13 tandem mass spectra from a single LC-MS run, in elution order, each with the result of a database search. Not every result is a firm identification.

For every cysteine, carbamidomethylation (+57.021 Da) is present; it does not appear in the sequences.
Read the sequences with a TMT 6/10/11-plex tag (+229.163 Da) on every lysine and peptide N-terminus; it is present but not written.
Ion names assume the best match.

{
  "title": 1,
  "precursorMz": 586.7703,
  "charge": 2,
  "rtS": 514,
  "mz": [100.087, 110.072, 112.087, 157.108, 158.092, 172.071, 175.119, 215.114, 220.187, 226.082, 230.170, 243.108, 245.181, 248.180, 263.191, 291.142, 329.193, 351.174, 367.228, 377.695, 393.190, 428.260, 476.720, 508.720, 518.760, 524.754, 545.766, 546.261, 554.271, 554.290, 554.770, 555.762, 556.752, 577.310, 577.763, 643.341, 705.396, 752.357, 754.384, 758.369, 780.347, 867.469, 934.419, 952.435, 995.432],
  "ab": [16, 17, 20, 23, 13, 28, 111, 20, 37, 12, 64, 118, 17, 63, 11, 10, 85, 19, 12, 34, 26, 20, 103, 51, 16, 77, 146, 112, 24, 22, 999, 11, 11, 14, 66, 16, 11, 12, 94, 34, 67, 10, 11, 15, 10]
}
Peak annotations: y1 +R at 175.119, y3 +AM[Oxidation] at 393.190, b1 +H at 367.228, b3 +FE at 643.341, b4 +D[Cation:Na] at 780.347, y1-H2O at 157.108, y1-NH3 at 158.092, y3-CH4SO at 329.193, b6-CH4SO at 934.419, a4 at 752.357, precursor-CH4SO++ at 554.770, precursor-H2O++ at 577.763, imm H at 110.072, imm R-NH3 at 112.087, tag ion at 230.170
Leading candidate: HFEDAM[Oxidation]R, carrying a sodium ion in place of a proton (+21.982 Da) at an undetermined site
Conf.: tentative, 40%
Other candidates: nothing close

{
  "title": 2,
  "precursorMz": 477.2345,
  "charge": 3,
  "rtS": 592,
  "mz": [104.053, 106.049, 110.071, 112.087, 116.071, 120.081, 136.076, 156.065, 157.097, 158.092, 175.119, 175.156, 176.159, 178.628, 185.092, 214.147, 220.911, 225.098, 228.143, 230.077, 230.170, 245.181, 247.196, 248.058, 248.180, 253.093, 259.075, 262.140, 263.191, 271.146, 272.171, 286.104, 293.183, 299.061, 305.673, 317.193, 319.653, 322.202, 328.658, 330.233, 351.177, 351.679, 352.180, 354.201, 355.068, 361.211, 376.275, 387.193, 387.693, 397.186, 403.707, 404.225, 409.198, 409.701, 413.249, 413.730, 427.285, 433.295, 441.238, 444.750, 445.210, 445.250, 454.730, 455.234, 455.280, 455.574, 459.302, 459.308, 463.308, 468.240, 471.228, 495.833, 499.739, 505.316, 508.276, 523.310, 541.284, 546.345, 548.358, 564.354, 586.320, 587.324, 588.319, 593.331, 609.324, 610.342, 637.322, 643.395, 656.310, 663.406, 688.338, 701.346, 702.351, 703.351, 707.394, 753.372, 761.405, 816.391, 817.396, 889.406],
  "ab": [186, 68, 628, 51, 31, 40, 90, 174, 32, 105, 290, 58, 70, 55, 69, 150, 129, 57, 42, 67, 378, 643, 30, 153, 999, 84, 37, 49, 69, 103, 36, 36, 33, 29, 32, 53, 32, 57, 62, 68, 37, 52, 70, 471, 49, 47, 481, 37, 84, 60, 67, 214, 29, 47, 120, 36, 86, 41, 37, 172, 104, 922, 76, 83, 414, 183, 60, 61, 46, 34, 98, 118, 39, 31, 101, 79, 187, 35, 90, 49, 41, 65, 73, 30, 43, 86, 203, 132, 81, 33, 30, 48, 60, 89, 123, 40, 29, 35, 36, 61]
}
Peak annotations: y1 +R at 175.119, y3 +AA at 317.193, y4 +S at 404.225, y5 +H at 541.284, y5++ at 271.146, y6 +D at 656.310, y6++ at 328.658, y7++ +H at 397.186, b1 +M at 361.211, b2 +F at 508.276, b3 +E at 637.322, b4++ +H at 387.693, b5 +D at 889.406, b5++ at 445.210, y1-NH3 at 158.092, y2-H2O at 228.143, y5-H2O++ at 262.140, y6-H2O++ at 319.653, a3 at 609.324, precursor-H2O+++ at 471.228, imm M at 104.053, imm H at 110.071, imm R-NH3 at 112.087, imm F at 120.081, tag ion at 230.170
Leading candidate: MFEHDHSAAR
Conf.: confident, 99%
Other candidates: nothing close
Explained intensity: 28%
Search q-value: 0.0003
Species: Oceanidesulfovibrio marinus

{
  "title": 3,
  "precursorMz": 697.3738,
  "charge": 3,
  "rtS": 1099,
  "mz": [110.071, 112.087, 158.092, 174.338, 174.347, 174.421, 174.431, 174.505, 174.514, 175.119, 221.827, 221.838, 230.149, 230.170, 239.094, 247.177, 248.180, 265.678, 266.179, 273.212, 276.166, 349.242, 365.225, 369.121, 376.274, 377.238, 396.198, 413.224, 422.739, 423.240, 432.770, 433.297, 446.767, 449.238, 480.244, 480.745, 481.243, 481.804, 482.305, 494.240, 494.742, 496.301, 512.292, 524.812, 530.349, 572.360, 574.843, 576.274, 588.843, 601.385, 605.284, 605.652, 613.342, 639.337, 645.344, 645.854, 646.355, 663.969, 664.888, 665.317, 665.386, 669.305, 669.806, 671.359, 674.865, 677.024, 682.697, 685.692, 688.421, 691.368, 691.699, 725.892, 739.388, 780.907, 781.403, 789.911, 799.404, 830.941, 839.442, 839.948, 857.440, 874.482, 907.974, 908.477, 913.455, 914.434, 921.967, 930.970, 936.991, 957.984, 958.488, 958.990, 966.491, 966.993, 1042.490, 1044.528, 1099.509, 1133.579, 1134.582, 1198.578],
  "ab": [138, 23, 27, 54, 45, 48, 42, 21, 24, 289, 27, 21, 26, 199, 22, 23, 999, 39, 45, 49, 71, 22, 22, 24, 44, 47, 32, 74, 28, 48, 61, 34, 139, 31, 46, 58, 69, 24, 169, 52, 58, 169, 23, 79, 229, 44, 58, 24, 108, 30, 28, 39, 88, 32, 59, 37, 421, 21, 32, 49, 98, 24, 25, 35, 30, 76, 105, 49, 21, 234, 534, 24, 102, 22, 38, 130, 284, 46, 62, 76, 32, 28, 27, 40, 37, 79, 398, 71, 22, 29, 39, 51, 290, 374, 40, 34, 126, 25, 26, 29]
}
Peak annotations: y1 +R at 175.119, y2 +T at 276.166, y3 +H at 413.224, y4 +V at 512.292, y5 +T at 613.342, y7 +GE at 799.404, y8 +D at 914.434, y9 +Q at 1042.490, y10 +G at 1099.509, y11 +V at 1198.578, b10++ at 645.344, y1-NH3 at 158.092, y3-NH3 at 396.198, a1 at 273.212, imm H at 110.071, imm R-NH3 at 112.087, tag ion at 230.170
Leading candidate: ARFASQVGQDGETVHTR with an M+2 precursor
Conf.: fairly confident, 90%
Other candidates: nothing close
Explained intensity: 19%
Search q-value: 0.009
Species: Oceanidesulfovibrio marinus

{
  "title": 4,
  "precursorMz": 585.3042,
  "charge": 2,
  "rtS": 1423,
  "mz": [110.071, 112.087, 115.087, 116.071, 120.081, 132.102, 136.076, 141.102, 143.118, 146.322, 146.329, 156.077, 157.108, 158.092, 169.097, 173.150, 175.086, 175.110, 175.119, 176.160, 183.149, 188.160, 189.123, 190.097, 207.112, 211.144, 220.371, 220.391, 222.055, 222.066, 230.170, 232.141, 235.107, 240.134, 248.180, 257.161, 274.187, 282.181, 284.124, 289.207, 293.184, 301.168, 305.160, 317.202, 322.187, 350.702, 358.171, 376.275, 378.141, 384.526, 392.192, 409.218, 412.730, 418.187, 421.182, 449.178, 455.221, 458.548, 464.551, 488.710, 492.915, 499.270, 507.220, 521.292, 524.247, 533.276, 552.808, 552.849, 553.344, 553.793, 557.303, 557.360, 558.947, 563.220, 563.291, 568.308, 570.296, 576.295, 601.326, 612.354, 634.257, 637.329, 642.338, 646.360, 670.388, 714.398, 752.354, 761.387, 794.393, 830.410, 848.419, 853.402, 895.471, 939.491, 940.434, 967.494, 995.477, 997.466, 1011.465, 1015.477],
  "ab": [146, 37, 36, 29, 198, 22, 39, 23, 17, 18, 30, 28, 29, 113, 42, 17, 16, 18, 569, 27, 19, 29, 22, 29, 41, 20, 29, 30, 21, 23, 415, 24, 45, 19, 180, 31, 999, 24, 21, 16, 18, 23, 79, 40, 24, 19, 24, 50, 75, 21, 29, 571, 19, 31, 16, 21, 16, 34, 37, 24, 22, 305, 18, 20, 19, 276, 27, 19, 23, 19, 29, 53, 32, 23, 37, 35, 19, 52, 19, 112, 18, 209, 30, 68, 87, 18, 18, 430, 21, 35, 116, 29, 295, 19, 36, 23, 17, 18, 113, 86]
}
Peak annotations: y1 +R at 175.119, y2 +F at 322.187, y3 +S at 409.218, y4 +D at 524.247, y5 +L at 637.329, y6 +D at 752.354, y7 +T at 853.402, b1 +S at 317.202, b3 +TD at 533.276, b4 +L at 646.360, b5 +D at 761.387, b6 +S at 848.419, b7 +F at 995.477, y1-H2O at 157.108, y1-NH3 at 158.092, y2-NH3 at 305.160, y3-NH3 at 392.192, y4-NH3 at 507.220, b6-H2O at 830.410, a1 at 289.207, a7 at 967.494, precursor-H2O++ at 576.295, imm R-NH3 at 112.087, imm F at 120.081, tag ion at 230.170
Leading candidate: STDLDSFR
Conf.: confident, 99%
Other candidates: nothing close
Explained intensity: 46%
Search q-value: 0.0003
Species: Oceanidesulfovibrio marinus

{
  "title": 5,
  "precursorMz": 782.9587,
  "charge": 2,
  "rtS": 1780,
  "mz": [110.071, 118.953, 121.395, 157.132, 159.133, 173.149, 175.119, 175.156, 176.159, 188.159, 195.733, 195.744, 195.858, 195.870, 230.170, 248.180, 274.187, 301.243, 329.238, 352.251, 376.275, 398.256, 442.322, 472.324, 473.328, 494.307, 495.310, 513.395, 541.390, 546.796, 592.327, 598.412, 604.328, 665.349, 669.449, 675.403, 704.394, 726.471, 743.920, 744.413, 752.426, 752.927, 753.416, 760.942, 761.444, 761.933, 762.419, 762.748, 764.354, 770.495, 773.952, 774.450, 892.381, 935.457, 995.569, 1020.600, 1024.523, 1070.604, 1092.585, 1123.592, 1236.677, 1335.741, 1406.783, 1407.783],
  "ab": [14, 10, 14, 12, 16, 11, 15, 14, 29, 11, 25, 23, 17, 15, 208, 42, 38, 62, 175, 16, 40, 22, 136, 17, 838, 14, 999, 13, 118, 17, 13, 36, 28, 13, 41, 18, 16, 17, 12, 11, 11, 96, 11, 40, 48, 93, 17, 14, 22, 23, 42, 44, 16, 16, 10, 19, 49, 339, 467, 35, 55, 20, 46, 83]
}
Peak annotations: y1 +K at 376.275, y2 +P at 473.328, y8 at 1024.523, y9 +V at 1123.592, y10 +L at 1236.677, b1 +V at 329.238, b2 +L at 442.322, b3 +V at 541.390, b4 +G at 598.412, b5 +A at 669.449, b6 +T at 770.495, b9 +GQD[Cation:Na] at 1092.585, y3-H2O at 592.327, a1 at 301.243, a3 at 513.395, precursor-H2O++ at 773.952, precursor-NH3++ at 774.450, tag ion at 230.170
Leading candidate: VLVGATGQDPK with a sodium ion in place of a proton (+21.982 Da); the site is not settled
Conf.: fairly confident, 90%
Other candidates: nothing close
Species: Oceanidesulfovibrio marinus

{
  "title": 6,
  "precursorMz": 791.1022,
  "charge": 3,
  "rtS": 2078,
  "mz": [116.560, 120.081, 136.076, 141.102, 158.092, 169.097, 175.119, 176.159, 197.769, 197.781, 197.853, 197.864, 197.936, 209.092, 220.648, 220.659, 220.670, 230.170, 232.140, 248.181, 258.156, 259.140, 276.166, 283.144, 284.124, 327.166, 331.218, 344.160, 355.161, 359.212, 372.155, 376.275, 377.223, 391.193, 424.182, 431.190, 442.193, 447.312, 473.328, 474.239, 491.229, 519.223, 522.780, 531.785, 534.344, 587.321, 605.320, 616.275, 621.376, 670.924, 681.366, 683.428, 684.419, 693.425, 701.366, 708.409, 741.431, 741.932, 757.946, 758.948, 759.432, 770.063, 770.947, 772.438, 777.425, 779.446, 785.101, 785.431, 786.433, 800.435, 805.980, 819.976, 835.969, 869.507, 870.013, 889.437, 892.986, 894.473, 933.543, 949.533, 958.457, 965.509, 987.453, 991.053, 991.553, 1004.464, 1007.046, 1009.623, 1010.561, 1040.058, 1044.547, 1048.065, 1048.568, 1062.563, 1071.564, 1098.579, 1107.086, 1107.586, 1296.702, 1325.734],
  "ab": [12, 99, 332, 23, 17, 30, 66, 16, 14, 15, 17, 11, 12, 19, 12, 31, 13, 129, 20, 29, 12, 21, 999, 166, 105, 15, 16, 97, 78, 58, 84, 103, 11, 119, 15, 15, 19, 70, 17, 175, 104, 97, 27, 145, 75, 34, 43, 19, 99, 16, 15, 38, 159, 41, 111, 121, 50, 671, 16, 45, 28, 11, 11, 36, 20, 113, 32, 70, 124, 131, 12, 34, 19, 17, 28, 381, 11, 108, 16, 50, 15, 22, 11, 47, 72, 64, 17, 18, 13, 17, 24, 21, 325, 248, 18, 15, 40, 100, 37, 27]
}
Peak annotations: y1 +R at 175.119, y2 +T at 276.166, y3 +D at 391.193, y8 at 889.437, y9 +N[Deamidated] at 1004.464, y10++ +K at 681.366, y12++ +PL at 786.433, y13++ +V at 835.969, y14++ +N at 892.986, y15++ +L at 949.533, y16++ +D at 1007.046, b1 +E at 359.212, b2 +D at 474.239, b3 +L at 587.321, b4 +N at 701.366, b5 +V at 800.435, b8++ +PLK at 684.419, b9++ +N[Deamidated] at 741.932, b11++ +GV at 819.976, b12++ +V at 869.507, b13++ +Q at 933.543, b14++ +D at 991.053, b15++ +D at 1048.568, y1-NH3 at 158.092, y2-H2O at 258.156, y2-NH3 at 259.140, y5-H2O at 616.275, y12-H2O++ at 777.425, b15-NH3++ at 1040.058, a1 at 331.218, a5 at 772.438, precursor-H2O+++ at 785.101, precursor-NH3+++ at 785.431, int PLKN[Deamidated] at 683.428, tag ion at 230.170, b12++ iso1 at 870.013, b14++ iso1 at 991.553
Leading candidate: EDLNVPLKN[Deamidated]GVVQDDTR
Conf.: confident, 99%
Other candidates: nothing close
Explained intensity: 56%
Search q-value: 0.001
Species: Oceanidesulfovibrio marinus

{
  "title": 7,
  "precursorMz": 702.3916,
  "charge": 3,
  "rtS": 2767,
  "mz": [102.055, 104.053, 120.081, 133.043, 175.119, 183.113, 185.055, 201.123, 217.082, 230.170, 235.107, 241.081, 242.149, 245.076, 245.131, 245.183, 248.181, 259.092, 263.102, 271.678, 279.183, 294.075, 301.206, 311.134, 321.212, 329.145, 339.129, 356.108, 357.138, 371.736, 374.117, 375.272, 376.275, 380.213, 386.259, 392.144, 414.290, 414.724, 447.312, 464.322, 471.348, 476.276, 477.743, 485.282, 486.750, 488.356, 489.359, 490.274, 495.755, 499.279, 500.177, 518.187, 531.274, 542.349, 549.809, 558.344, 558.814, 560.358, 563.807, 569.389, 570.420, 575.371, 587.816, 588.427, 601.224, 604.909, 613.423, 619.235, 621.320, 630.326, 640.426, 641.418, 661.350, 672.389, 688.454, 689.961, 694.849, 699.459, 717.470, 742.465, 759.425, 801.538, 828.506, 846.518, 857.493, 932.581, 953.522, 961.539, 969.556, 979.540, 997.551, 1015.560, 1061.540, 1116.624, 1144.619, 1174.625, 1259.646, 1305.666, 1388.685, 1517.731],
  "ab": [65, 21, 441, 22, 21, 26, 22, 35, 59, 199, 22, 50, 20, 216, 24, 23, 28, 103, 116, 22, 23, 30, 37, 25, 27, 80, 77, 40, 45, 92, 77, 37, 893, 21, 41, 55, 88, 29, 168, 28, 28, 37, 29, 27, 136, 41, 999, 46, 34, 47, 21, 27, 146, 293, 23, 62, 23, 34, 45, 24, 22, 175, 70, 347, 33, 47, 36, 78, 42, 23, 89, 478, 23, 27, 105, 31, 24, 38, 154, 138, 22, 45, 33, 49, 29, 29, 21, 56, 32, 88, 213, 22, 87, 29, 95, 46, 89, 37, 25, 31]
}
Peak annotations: y1 +K at 376.275, y2 +L at 489.359, y2++ at 245.183, y3 +V at 588.427, y4 +E at 717.470, y5 +E at 846.518, y6 +D at 961.539, b1 +A at 301.206, b2 +L at 414.290, b3 +Q at 542.349, b4 +V at 641.418, b5 +T at 742.465, b6 +D at 857.493, b8 +GT[Dehydrated] at 997.551, b9 +F at 1144.619, b10 +D at 1259.646, b11 +E at 1388.685, b12 +E at 1517.731, y2-H2O at 471.348, y3-H2O at 570.420, y4-H2O at 699.459, y5-H2O at 828.506, y8-NH3 at 1174.625, y8-NH3++ at 587.816, b8-H2O at 979.540, a4 at 613.423, a8 at 969.556, a9 at 1116.624, int VT-H2O at 183.113, int VT at 201.123, int TD at 217.082, int FD-CO at 235.107, int EE-H2O at 241.081, int LQ at 242.149, int DE at 245.076, int EE at 259.092, int FD at 263.102, int DEE-H2O at 356.108, int TDGT[Dehydrated] at 357.138, int DEE at 374.117, int FDE at 392.144, imm E at 102.055, imm F at 120.081, tag ion at 230.170
Leading candidate: ALQVTDGT[Dehydrated]FDEEVLK
Conf.: fairly confident, 85%
Other candidates: nothing close
Explained intensity: 70%
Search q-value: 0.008
Species: Oceanidesulfovibrio marinus

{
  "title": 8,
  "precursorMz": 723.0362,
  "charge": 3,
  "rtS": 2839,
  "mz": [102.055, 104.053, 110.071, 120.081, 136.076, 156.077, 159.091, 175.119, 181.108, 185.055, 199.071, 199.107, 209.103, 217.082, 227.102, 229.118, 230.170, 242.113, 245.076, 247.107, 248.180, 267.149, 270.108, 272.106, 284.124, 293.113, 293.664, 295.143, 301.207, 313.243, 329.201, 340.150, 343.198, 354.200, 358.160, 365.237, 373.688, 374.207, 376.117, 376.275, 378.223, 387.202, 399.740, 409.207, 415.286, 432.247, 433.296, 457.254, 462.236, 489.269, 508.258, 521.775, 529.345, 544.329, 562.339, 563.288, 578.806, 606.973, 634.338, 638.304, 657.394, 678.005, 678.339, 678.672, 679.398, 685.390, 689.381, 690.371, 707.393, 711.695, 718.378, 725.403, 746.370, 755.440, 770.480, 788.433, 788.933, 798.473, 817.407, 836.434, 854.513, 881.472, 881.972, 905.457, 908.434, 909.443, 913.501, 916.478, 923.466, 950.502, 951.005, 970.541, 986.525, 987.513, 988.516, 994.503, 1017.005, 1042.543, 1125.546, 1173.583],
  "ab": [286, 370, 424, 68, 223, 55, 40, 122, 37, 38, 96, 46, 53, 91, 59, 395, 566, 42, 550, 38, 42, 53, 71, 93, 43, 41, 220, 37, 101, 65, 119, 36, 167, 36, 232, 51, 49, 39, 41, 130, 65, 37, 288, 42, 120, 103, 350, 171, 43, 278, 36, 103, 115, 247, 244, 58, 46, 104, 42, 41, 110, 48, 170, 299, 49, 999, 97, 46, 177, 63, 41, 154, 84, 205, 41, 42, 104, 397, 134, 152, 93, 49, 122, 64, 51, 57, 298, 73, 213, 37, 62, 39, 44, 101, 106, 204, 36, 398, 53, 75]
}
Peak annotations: no ion series assigned
Leading candidate: no peptide assigned

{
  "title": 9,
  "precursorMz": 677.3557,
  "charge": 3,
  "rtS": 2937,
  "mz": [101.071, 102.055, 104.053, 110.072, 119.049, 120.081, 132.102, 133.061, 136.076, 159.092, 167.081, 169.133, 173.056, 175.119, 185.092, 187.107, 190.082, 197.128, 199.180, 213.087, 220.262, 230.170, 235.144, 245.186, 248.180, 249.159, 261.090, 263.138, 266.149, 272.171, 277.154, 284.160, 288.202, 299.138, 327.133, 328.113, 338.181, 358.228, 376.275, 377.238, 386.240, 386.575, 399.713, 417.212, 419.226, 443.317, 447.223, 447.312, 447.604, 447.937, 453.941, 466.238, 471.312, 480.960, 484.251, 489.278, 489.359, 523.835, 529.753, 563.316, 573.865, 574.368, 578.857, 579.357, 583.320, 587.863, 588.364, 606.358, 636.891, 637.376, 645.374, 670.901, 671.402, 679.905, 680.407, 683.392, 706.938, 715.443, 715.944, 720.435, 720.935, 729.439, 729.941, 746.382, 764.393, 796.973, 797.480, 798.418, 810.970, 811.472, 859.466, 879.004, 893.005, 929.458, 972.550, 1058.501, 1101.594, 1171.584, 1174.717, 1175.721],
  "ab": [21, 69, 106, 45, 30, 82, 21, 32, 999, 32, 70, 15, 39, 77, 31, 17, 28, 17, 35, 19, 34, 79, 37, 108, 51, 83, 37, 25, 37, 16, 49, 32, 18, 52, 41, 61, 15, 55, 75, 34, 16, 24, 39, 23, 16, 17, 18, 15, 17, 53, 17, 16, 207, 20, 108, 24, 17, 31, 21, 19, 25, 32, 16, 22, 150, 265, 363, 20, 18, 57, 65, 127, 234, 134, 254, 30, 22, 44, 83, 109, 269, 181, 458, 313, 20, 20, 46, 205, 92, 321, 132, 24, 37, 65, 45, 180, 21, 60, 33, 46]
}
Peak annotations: y1 +R at 175.119, y2 +P at 272.171, y4 +ET[Dehydrated] at 484.251, y5 +V at 583.320, y6 +Y at 746.382, y7 +I at 859.466, y8 +L at 972.550, y9 +E at 1101.594, b1 +Q at 358.228, b2 +I at 471.312, b4 +PD at 683.392, b5 +D at 798.418, b6 +M at 929.458, b7 +E at 1058.501, b8 +L at 1171.584, y3-NH3 at 338.181, y4-H2O at 466.238, a2 at 443.317, int PDD at 328.113, imm Q at 101.071, imm E at 102.055, imm M at 104.053, imm Y at 136.076, tag ion at 230.170
Leading candidate: QIPDDMELIYVET[Dehydrated]PR
Conf.: fairly confident, 85%
Other candidates: nothing close
Explained intensity: 38%

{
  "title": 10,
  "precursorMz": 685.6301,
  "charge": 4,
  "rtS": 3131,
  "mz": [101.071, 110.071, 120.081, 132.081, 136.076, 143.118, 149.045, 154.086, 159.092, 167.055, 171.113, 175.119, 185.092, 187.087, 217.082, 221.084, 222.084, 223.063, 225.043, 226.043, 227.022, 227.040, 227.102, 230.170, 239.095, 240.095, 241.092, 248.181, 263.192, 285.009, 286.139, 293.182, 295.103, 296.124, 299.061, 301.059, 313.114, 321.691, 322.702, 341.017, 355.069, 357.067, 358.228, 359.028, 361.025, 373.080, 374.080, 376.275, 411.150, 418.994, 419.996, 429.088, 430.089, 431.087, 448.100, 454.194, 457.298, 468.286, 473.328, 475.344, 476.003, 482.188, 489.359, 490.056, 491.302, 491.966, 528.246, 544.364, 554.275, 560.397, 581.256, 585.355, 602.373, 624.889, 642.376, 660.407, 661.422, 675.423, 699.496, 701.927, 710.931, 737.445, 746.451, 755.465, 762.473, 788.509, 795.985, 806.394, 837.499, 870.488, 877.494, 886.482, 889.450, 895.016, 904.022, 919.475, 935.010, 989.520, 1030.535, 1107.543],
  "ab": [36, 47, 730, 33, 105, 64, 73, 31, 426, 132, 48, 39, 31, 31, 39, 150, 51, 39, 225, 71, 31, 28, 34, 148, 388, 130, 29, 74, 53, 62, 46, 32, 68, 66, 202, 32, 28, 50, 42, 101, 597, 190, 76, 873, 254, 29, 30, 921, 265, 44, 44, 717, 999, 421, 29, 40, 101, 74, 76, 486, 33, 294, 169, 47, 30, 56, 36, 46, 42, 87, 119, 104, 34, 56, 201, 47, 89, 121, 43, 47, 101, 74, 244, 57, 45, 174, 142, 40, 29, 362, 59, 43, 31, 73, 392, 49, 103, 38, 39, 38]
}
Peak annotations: y1 +K at 376.275, y2 +V at 475.344, y3 +W at 661.422, y4 +T at 762.473, y5 +D at 877.494, y13++ at 886.482, y14++ +P at 935.010, b1 +Q at 358.228, b2 +V at 457.298, b3 +Q at 585.355, b4 +G at 642.376, b5 +I at 755.465, b6 +D at 870.488, y3-NH3++ at 322.702, b5-H2O at 737.445, b17-H2O++ at 1030.535, int GID at 286.139, int PPFAD at 528.246, imm Q at 101.071, imm H at 110.071, imm F at 120.081, imm W at 159.092, tag ion at 230.170
Leading candidate: QVQGIDPPFADHTLIDTWVK with an M+1 precursor
Conf.: confident, 99%
Other candidates: nothing close
Explained intensity: 30%
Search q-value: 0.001
Species: Oceanidesulfovibrio marinus

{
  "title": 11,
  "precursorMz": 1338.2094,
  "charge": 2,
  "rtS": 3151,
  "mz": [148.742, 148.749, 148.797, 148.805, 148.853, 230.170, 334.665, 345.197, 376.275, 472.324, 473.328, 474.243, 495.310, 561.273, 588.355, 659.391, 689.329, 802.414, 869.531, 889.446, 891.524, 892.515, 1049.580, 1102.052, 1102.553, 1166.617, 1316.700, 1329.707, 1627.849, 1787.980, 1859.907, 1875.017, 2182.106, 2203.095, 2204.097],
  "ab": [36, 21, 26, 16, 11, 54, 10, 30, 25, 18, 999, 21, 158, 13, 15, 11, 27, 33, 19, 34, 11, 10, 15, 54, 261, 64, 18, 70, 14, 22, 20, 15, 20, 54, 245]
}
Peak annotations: no ion series assigned
Leading candidate: no peptide assigned

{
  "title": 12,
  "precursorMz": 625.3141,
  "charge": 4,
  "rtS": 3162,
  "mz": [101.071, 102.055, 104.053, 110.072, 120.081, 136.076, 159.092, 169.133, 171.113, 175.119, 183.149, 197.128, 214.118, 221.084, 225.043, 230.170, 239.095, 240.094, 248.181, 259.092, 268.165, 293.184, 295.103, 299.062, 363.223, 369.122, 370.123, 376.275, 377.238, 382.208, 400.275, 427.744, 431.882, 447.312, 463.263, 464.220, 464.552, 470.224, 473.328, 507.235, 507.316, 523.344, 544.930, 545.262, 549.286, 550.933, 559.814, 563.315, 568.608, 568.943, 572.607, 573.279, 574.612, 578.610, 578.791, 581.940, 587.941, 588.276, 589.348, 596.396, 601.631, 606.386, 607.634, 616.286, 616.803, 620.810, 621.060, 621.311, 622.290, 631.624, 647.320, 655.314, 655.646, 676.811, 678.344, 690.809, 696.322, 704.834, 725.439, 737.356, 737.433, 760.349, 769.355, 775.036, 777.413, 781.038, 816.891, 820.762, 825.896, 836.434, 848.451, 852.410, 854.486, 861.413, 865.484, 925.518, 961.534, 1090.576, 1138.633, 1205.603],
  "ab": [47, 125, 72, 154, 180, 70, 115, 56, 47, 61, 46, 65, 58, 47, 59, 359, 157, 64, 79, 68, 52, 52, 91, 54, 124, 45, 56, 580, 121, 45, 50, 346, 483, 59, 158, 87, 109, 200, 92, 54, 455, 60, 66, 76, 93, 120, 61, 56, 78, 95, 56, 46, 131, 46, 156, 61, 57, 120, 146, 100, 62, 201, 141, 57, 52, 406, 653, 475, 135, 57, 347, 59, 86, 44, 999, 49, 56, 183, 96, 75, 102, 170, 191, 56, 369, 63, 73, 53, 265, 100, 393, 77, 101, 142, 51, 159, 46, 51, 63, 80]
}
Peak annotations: no ion series assigned
Leading candidate: unidentified

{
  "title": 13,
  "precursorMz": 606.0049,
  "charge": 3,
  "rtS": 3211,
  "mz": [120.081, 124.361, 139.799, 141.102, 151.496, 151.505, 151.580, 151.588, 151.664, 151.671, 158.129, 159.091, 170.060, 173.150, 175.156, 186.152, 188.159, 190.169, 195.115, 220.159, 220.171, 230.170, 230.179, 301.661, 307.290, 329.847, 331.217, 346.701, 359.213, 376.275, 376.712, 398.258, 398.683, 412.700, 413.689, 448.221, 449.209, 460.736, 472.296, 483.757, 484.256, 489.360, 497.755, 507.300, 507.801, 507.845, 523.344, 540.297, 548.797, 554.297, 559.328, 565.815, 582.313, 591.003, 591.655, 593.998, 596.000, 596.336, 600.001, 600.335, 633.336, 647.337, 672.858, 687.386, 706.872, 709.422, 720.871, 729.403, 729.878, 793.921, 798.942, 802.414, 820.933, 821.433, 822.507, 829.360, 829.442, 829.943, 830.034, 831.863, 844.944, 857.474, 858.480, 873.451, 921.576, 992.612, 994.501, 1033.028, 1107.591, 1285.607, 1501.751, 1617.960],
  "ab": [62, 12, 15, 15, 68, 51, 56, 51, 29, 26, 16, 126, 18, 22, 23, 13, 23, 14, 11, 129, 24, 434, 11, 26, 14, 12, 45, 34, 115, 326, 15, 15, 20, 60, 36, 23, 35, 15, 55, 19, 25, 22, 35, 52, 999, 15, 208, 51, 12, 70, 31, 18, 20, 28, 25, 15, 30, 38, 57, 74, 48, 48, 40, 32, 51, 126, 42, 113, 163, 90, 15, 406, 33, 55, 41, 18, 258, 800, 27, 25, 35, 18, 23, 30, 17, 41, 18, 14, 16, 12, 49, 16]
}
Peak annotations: y1 +K at 376.275, y2 +F at 523.344, y3 +W at 709.422, y4 +L at 822.507, y5 +V at 921.576, y6 +A at 992.612, y9++ +SQD[Cation:Na] at 672.858, y10++ +L at 729.403, b1 +E at 359.213, b2 +L at 472.296, b3 +S at 559.328, b4 +Q at 687.386, b7 +D[Cation:Na]AV at 994.501, b8 +L at 1107.591, y3-NH3++ at 346.701, a1 at 331.217, precursor-H2O+++ at 600.001, precursor-NH3+++ at 600.335, imm F at 120.081, imm W at 159.091, tag ion at 230.170
Leading candidate: ELSQDAVLWFK, carrying a sodium ion in place of a proton (+21.982 Da) at an undetermined site
Conf.: fairly confident, 90%
Other candidates: nothing close
Species: Oceanidesulfovibrio marinus

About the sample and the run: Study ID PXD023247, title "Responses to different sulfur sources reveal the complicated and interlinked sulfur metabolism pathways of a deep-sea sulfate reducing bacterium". Sample origin: Oceanidesulfovibrio marinus. Recorded for this sample: run type: fraction series; strain: CS1; material: cells. Proteins were cut into peptides with trypsin. The fragmentation method was HCD, and the measurements were made on Q Exactive Plus.